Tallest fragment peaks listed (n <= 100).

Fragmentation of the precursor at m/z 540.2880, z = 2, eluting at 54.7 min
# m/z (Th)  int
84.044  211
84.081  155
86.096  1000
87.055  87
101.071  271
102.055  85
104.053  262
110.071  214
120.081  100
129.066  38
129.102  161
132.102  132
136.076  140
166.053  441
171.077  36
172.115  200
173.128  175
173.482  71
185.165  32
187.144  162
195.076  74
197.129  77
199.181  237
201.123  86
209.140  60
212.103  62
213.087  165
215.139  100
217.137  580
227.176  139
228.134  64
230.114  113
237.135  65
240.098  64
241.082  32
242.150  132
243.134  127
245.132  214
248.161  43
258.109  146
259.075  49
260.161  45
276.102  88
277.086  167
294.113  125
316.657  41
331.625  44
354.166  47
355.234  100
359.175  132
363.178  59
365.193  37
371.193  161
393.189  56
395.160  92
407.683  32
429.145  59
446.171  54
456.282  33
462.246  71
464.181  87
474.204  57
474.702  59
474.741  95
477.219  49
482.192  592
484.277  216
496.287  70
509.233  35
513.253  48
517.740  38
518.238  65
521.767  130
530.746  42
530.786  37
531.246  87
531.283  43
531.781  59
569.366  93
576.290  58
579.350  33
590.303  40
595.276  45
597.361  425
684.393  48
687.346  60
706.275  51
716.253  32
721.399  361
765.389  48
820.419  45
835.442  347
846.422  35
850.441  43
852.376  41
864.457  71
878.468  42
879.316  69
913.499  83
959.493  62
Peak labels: 132.102 (y1), 260.161 (y2), 496.287 (y4), 721.399 (y6), 835.442 (y7), 245.132 (b2), 359.175 (b3), 820.419 (b7), 474.741 (b8²⁺), 242.150 (y2-H2O), 243.134 (y2-NH3), 217.137 (a2), 531.283 (prec-H2O²⁺), 363.178 (int. PQH), 365.193 (int. QHV), 462.246 (int. PQHV), 477.219 (int. NPQH), 590.303 (int. PQHVQ), 84.044 (immonium Q-NH3), 86.096 (immonium L/I), 87.055 (immonium N), 101.071 (immonium Q), 104.053 (immonium M), 110.071 (immonium H)
Possible sequences:
1) MLNPQHVQL, 99%
Modifications: none; Molecular formula: C47H78N14O13S; Intensity explained: 39%; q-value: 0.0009; From protein: Polycomb group RING finger protein 1 (PCGF1, Q9BSM1); Position in protein: 212-220; Taxon: Homo sapiens; Observed mass: 1078.561 Da; Stretches of unproven order: M1-L2, P4-Q5, H6-V7

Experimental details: Sample from Homo sapiens. Sample details: run type: fraction series; strain: SK-N-MC expressing HLA-A*02:01; material: cells; health: Ewing sarcoma; treatment: interferon gamma; dose: 100 IU/mL; time: 24 h; extract: HLA class I peptides (bb7.2 immunoprecipitation); fraction: 9. No digest: the peptides were measured without adding a protease. Note that the data were acquired on Orbitrap Fusion with HCD fragmentation.